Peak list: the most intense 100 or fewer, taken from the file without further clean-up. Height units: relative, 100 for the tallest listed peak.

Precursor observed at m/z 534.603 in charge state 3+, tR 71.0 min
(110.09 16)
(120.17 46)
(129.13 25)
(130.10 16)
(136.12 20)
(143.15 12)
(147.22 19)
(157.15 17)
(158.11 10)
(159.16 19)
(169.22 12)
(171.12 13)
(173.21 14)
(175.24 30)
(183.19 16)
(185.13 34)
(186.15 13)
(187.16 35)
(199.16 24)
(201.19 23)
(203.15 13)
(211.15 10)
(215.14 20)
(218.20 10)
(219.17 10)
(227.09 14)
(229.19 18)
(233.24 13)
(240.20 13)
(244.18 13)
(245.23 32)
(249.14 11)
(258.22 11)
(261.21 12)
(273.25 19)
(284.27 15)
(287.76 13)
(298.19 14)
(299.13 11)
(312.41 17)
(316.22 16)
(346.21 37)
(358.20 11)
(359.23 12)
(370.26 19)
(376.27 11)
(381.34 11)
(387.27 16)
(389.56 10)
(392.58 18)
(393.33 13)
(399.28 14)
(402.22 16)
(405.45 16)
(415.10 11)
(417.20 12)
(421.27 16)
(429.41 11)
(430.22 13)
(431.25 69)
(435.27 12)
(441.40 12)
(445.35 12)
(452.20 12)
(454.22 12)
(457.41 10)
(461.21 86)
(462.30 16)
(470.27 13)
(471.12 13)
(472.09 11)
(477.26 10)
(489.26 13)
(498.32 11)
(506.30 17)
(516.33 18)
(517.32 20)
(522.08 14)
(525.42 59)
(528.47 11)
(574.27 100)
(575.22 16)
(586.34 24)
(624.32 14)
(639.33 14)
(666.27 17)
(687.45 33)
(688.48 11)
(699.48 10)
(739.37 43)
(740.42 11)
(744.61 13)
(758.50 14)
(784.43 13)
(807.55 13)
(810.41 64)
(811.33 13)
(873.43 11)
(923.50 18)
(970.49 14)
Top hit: TLPQLEQMDGNSLR
Reliability: toss-up, 45%
Lower-ranked matches: TIPQLEQMDGNSLR (toss-up, 45%)
Mass alone cannot separate the I and L versions.
Neutral mass: 1600.787 Da
Explained peaks, taking the likeliest candidate: y1 = 175.24 | y4 = 489.26 | y4++ = 245.23 | y8++ = 461.21 | y9++ = 525.42 | b2 = 215.14 | b7 = 810.41 | a2 = 187.16 | b7 isotope = 811.33

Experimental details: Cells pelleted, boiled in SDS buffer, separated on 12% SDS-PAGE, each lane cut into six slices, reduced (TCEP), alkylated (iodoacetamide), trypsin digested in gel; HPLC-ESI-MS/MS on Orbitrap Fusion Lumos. Sample details: organism: Salmonella enterica serovar Typhimurium; material: cells; medium: M9CA medium with glucose. The proteins had been digested by trypsin. Data acquired on Orbitrap Fusion Lumos. MS2 resolution: low (0.5 m/z tolerance).